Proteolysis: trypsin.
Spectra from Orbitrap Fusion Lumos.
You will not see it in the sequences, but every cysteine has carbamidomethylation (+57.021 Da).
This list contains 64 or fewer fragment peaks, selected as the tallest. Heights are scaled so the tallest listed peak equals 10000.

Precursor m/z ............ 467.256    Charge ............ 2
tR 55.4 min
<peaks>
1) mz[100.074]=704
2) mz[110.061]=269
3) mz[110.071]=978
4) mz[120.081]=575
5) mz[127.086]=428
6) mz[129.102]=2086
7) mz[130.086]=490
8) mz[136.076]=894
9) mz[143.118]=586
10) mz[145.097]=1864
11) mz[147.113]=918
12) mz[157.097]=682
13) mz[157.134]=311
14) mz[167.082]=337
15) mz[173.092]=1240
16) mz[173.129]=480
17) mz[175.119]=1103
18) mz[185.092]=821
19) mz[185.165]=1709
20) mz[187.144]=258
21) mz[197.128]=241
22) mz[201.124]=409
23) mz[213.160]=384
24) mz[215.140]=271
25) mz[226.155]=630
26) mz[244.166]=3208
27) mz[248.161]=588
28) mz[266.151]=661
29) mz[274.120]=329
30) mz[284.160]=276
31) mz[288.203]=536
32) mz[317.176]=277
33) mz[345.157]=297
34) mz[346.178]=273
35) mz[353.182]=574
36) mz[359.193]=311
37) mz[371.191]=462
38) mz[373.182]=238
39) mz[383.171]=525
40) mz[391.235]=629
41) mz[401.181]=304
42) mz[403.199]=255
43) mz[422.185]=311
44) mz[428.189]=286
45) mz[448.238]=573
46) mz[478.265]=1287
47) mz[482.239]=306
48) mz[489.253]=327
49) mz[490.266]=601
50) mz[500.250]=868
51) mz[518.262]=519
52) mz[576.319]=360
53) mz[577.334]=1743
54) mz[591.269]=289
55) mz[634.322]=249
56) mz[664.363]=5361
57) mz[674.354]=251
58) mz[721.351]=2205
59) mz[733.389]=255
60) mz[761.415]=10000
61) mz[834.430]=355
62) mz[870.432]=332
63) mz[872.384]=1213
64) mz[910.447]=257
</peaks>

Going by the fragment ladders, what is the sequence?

Precursor at m/z 467.256 and 2+, hence neutral mass 932.497 Da.

The y ions, taken from the C-terminus, build up from water plus a proton (19.018):
y1 147.113: +128.095 = K
y2 244.166: +97.053 = P
y3 391.235: +147.069 = F
y4 478.265: +87.030 = S
y5 577.334: +99.069 = V
y6 664.363: +87.029 = S
y7 761.415: +97.052 = P
Taking the last y ion from MH+ leaves 172.09 = possibly A + T

What the steps support is [172.09]PSVSFPK; they leave the rest open.

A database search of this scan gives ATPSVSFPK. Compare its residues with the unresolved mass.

AT accounts for the 172.09 gap (calc. 172.085).
Its calculated mass is 932.497 Da, and the precursor gives 932.497.

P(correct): 0.99
Peak annotations: 120.081 is Imm-F; 129.102 is y1-H2O+; 130.086 is y1-NH3+; 145.097 is a2+; 147.113 is y1+; 157.097 is internal PS-CO; 167.082 is internal PS-H2O; 173.092 is b2+; 185.092 is internal PS; 226.155 is y2-H2O+; 244.166 is y2+; 266.151 is internal PSV-H2O; 284.160 is internal PSV; 371.191 is internal PSVS; 391.235 is y3+; 478.265 is y4+; 518.262 is internal PSVSF; 577.334 is y5+; 664.363 is y6+; 761.415 is y7+